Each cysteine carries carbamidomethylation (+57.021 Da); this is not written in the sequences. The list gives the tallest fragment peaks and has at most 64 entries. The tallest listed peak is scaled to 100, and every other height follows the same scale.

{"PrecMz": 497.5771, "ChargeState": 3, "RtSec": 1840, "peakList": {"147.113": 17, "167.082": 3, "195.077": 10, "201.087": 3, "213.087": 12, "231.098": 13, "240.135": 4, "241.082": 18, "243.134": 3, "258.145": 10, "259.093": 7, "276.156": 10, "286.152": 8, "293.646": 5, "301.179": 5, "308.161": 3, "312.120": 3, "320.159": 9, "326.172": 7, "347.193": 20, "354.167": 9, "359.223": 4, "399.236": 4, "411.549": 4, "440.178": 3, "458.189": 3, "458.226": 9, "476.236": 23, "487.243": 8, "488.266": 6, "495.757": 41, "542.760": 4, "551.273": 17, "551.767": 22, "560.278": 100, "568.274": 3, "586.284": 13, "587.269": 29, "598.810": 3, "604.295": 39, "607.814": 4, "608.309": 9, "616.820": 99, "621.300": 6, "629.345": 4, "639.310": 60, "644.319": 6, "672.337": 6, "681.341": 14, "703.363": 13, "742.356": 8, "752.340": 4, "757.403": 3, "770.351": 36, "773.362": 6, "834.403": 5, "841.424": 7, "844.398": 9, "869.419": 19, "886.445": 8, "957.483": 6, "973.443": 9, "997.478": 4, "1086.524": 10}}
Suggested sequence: EEIERMVQEAEK [very strong, 99%]
Modified residues: none
Calculated mass: 1489.7083 Da
Precursor error: +0.8 ppm
Intensity explained: 82%
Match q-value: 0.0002
From protein: Heat shock 70 kDa protein 1A (HSPA1A, P0DMV8)
Taxon: Homo sapiens
Neutral mass: 1489.709 Da
Marked peaks: 147.113 is y_1; 201.087 is int. EA; 231.098 is a_2; 241.082 is b_2-18; 243.134 is int. EI; 258.145 is y_2-18; 259.093 is b_2; 276.156 is y_2; 286.152 is int. ER; 293.646 is y_5-18^2+; 320.159 is b_5-18^2+; 347.193 is y_3; 354.167 is b_3-18; 399.236 is int. IER; 411.549 is y_10^3+; 458.189 is int. QEAE; 458.226 is y_4-18; 476.236 is y_4; 487.243 is y_8-17^2+; 495.757 is y_8^2+; 551.273 is y_9-18^2+; 551.767 is y_9-17^2+; 560.278 is y_9^2+; 586.284 is y_5-18; 587.269 is y_5-17; 604.295 is y_5; 607.814 is y_10-18^2+; 608.309 is y_10-17^2+; 616.820 is y_10^2+; 639.310 is b_5-18; 672.337 is y_11-18^2+; 681.341 is y_11^2+; 703.363 is y_6; 770.351 is b_6-18; 834.403 is y_7; 869.419 is b_7-18; 997.478 is b_8-18

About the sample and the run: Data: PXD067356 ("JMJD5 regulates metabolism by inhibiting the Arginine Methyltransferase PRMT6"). The study covers Homo sapiens and Mus musculus. Proteins were proteolysed with trypsin. The mass spectrometer used was Orbitrap Fusion Lumos, with HCD as the fragmentation method.